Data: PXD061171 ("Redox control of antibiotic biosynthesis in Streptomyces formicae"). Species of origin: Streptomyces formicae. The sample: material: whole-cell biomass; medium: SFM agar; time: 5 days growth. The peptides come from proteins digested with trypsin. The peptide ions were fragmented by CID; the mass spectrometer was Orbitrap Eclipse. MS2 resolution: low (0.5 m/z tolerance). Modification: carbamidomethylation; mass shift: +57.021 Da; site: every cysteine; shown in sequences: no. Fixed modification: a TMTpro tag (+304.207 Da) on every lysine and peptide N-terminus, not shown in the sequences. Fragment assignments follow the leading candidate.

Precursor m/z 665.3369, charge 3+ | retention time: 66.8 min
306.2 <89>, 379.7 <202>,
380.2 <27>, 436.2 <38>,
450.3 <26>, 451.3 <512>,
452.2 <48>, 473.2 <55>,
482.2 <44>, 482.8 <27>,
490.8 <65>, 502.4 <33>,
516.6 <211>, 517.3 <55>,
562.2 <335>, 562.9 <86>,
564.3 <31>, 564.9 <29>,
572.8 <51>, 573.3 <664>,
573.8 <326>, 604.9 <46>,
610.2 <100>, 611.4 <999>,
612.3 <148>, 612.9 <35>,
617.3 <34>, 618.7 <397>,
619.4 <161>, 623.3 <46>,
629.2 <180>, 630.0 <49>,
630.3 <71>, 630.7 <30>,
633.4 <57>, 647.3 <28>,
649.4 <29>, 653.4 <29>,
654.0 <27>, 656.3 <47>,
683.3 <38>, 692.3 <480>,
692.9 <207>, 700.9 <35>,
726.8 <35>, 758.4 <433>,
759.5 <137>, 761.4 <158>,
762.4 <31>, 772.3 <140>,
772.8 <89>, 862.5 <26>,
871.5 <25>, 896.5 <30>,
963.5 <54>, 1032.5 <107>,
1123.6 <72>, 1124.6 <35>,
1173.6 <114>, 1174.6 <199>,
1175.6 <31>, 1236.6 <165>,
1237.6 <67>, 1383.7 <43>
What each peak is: y1 451.3 | y2 611.4 | y2 2+ 306.2 | y3 758.4 | y3 2+ 379.7 | y4 871.5 | y4 2+ 436.2 | y5 2+ 516.6 | y6 2+ 573.8 | y7 2+ 617.3 | b4 633.4 | b5 761.4 | b7 963.5 | b7 2+ 482.2 | b8 1123.6 | b9 1236.6 | b9 2+ 618.7 | b10 1383.7 | b10 2+ 692.3 | y6-H2O 2+ 564.9 | b7-H2O 2+ 473.2 | b8 2+ or b3 562.2 | b11 2+ or y10-H2O 2+ 772.3 | y1 13C 452.2 | y2 13C 612.3 | y3 13C 759.5 | b5 13C 762.4 | b8 13C 1124.6 | b9 13C 1237.6
Assignment: AGEAQSDCLFCK
Posterior probability: 99%
Modified residues: only the fixed ones; Formula: C72[13C]14H138N18[15N]4O27S2; Monoisotopic mass: 1992.9894 Da; Precursor mass error: -0.3 ppm; Intensity explained: 65%; Cleavages seen: 8 of 11; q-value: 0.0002; Protein: Bis(5'-nucleosyl)-tetraphosphatase (Asymmetrical) (KY5_2664c, A0A291Q7T6); Organism: Streptomyces formicae; Order not shown by the fragments: A1-A4